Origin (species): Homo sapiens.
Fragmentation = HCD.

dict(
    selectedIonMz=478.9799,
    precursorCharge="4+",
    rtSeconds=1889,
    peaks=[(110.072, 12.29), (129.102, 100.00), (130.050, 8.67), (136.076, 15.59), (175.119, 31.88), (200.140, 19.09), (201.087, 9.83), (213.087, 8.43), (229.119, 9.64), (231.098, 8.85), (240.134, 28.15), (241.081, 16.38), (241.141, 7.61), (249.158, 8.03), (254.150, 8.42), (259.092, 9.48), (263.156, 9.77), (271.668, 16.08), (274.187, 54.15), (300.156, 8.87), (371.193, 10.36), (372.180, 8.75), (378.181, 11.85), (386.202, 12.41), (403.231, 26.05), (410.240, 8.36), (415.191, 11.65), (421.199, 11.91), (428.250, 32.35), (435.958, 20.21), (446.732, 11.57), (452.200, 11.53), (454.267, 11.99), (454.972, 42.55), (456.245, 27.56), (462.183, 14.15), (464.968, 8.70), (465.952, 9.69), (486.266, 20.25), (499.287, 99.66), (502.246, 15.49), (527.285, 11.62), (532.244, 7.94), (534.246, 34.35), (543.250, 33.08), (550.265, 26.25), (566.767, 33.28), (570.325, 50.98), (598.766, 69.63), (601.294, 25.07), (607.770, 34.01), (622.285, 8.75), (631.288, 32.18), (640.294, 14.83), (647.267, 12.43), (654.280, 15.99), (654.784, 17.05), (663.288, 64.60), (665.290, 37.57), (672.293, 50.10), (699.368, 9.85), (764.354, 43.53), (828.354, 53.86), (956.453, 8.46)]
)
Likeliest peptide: AKIDAAEEEKYDM[Oxidation]EVR, 99%
Elemental formula: C80H129N21O31S
Mass error: +1.1 ppm
Bond coverage: 13 of 15
Species: Homo sapiens
Residues the ladder does not order: A1-K2, I3-D4
Ions assigned: 136.08 imm. Y, 175.12 y1, 200.14 b2, 201.09 internal-AE, 229.12 internal-ID, 231.10 internal-EE-CO, 241.08 internal-EE-H2O, 241.14 b5-H2O++, 259.09 internal-EE, 274.19 y2, 300.16 internal-IDA, 371.19 internal-IDAA, 386.20 y3-NH3, 403.23 y3, 410.24 b4-H2O, 428.25 b4, 486.27 y4-CH4SO, 499.29 b5, 534.25 y8-H2O++, 543.25 y8++, 550.27 y4, 570.33 b6, 598.77 y9-H2O++, 601.29 y5-CH4SO, 607.77 y9++, 640.29 y10-CH4SO++, 663.29 y10-H2O++, 665.29 y5, 672.29 y10++, 699.37 b7, 764.35 y6-CH4SO, 828.35 y6, 956.45 y7